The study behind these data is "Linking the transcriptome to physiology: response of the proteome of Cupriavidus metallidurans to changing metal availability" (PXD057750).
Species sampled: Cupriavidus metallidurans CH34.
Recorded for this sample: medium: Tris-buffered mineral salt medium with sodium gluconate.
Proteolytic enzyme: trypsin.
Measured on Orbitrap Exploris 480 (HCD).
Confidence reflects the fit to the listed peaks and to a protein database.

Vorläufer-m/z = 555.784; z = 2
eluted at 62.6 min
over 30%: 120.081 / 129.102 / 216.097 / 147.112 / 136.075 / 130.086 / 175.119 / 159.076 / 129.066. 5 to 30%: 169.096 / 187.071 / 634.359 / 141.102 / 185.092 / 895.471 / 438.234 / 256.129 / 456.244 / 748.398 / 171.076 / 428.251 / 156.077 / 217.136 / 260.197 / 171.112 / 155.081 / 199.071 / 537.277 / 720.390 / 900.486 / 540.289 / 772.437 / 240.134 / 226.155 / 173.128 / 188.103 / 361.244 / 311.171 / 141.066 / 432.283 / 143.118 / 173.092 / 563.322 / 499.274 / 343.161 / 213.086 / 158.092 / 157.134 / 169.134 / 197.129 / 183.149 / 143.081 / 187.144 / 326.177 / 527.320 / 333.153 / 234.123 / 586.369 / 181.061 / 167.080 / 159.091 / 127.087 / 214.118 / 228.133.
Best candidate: TNFNAMATLK
Assignment confidence: 0.99
Mods: none
Molecular formula: C48H79N13O15S
Calculated mass: 1109.5539 Da
Matched intensity: 38%
Backbone bonds with an ion: 8 of 9
Source protein: Phosphoenolpyruvate carboxykinase [GTP] (pckG, Q1LHC7)
Position in protein: 334-343
Protein's organism: Cupriavidus metallidurans
Neutral mass: 1109.553 Da
Order taken from the database: T1-N2
Annotation: 120.081 -> imm. F, 129.102 -> y1-H2O, 216.097 -> b2, 147.112 -> y1, 130.086 -> y1-NH3, 634.359 -> y6, 895.471 -> y8, 748.398 -> y7, 260.197 -> y2, 199.071 -> b2-NH3, 188.103 -> a2, 361.244 -> y3, 432.283 -> y4, 563.322 -> y5, 333.153 -> internal-FNA